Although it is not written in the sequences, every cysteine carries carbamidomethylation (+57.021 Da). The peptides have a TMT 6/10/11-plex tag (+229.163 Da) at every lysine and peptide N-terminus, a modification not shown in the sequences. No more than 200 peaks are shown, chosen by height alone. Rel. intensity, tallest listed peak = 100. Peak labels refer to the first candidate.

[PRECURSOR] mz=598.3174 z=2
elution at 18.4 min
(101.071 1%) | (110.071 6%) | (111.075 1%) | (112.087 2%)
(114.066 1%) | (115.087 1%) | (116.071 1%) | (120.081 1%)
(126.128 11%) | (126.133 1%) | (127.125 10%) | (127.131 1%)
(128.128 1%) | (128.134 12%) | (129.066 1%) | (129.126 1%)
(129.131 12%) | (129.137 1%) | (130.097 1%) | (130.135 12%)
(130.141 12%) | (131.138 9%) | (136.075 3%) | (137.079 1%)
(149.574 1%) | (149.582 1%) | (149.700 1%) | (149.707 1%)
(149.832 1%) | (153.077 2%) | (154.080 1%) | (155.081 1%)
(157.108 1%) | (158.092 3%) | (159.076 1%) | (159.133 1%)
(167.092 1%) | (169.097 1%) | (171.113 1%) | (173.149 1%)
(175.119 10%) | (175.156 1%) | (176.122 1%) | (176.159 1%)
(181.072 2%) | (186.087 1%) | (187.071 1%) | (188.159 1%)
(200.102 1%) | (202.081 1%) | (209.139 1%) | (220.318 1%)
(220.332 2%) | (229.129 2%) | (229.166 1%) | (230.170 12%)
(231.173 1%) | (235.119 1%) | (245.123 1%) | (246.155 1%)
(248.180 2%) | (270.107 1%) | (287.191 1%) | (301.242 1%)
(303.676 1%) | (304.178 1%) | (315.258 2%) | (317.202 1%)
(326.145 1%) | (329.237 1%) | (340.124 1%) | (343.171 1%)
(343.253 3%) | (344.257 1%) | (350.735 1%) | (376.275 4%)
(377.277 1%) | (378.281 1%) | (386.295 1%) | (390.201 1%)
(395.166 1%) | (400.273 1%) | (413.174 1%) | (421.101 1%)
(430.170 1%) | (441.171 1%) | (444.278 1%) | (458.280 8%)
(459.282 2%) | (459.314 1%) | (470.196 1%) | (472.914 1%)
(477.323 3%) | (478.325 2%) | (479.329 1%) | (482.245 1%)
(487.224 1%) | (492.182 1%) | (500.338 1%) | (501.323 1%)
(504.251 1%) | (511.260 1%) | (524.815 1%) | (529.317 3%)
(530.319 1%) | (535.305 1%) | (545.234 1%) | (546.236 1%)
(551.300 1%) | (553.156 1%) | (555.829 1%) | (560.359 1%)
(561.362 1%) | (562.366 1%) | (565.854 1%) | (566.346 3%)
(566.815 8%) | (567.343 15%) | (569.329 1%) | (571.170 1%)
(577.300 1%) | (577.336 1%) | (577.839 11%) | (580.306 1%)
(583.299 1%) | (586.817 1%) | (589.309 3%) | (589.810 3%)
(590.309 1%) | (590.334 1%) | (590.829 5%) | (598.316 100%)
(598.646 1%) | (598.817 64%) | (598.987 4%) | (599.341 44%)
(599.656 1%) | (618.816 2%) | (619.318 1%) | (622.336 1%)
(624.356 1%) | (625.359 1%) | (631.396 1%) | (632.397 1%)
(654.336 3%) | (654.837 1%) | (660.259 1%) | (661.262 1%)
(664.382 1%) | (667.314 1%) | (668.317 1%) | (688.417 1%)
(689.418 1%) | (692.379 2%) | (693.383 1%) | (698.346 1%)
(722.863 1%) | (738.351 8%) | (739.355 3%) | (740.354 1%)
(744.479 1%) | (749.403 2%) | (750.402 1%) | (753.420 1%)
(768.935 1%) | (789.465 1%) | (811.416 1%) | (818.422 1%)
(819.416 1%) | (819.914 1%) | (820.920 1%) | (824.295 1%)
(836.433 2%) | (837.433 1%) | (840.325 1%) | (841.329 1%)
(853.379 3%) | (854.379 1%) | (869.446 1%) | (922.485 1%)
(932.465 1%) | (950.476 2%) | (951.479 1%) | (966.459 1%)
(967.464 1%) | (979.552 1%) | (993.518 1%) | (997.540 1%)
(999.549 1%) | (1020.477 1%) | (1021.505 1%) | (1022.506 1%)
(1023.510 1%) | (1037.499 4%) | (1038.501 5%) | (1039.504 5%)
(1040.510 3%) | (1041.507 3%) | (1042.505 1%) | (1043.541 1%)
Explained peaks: prec++ (598.316) | prec++ isotope (598.817) | reporter (130.141) | tag ion (230.170) | reporter (130.135) | reporter (129.131) | reporter (128.134) | reporter (126.128) | reporter (127.125) | y1 (175.119) | reporter (131.138) | b2 (458.280) | y7 (738.351) | b1 (343.253) | y1-NH3 (158.092) | Y immonium (136.075) | y7 isotope (739.355) | y8 (853.379) | b3 (529.317) | prec-H2O++ isotope (589.810) | prec-H2O++ (589.309) | b4 (692.379) | b7 (950.476) | a1 (315.258) | R-NH3 immonium (112.087) | b5 (749.403) | y2-NH3 (229.129) | b2 isotope (459.282) | b6 (836.433) | b8 (1021.505) | y6 (667.314) | b7 isotope (951.479) | y8 isotope (854.379) | y2 (246.155) | reporter (129.137) | y3-NH3 (343.171) | y5 (504.251) | tag ion isotope (231.173) | reporter (128.128) | b8 isotope (1022.506) | reporter (127.131) | prec-H2O++ 2nd isotope (590.309) | b3 isotope (530.319) | b4 isotope (693.383) | a4 (664.382) | a3 (501.323) | y1-H2O (157.108) | b8 2nd isotope (1023.510) | y1 isotope (176.122) | b6-H2O (818.422) | y7 2nd isotope (740.354) | a8 (993.518) | Y immonium isotope (137.079) | reporter (126.133) | y5-NH3 (487.224) | b7-H2O (932.465) | reporter (129.126) | a7 (922.485) | b1 isotope (344.257) | y6 isotope (668.317) | b5 isotope (750.402) | b6 isotope (837.433)
Candidate peptides:
#1 LN(deam)AYGSNAR - secure
Monoisotopic mass: 1194.6196 Da; Matched intensity: 63%; Cleavages seen: 8 of 8; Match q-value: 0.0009; Species: Oceanidesulfovibrio marinus; Residues the ladder does not order: none

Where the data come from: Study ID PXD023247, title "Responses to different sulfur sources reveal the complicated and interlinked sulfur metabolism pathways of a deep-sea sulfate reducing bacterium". organism=Oceanidesulfovibrio marinus. Sample details: run type: fraction series; strain: CS1; material: cells. Proteolysis: trypsin. Fragment spectra were generated by HCD and measured on Q Exactive Plus.